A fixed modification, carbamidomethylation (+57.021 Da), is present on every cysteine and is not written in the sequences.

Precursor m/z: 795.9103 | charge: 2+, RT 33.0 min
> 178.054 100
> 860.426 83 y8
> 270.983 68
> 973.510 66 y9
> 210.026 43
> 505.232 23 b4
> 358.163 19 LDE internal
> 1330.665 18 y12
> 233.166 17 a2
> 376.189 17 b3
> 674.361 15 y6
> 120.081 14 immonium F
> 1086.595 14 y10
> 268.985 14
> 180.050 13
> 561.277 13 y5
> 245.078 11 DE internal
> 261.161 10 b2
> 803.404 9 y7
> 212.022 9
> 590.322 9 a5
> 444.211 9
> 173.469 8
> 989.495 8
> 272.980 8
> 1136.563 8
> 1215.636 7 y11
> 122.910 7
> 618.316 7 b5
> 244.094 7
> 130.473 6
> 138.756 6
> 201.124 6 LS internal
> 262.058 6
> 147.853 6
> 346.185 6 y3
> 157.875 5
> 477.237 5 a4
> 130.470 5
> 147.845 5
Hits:
1. FLDEIIGELSQGNR (almost certain, 99%)
Modified residues: none; Theoretical neutral mass: 1589.8049 Da; Precursor mass error: +0.7 ppm; Matched intensity: 52%; Backbone bonds with an ion: 9 of 13; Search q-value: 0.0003; Precursor neutral mass: 1589.806 Da

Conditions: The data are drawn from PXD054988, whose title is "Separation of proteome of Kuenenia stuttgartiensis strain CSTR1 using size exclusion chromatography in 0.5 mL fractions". The biological material was derived from Candidatus Kuenenia stuttgartensis. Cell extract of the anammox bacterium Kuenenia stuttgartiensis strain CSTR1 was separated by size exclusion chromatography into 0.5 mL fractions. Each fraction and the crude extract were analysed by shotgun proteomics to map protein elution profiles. Sample details: run type: fraction series; strain: CSTR1; material: cell extract; extract: size exclusion fraction F4 (0.5 mL); fraction: F4. The protease here was trypsin. The instrument was Orbitrap Fusion, and the fragmentation method was HCD.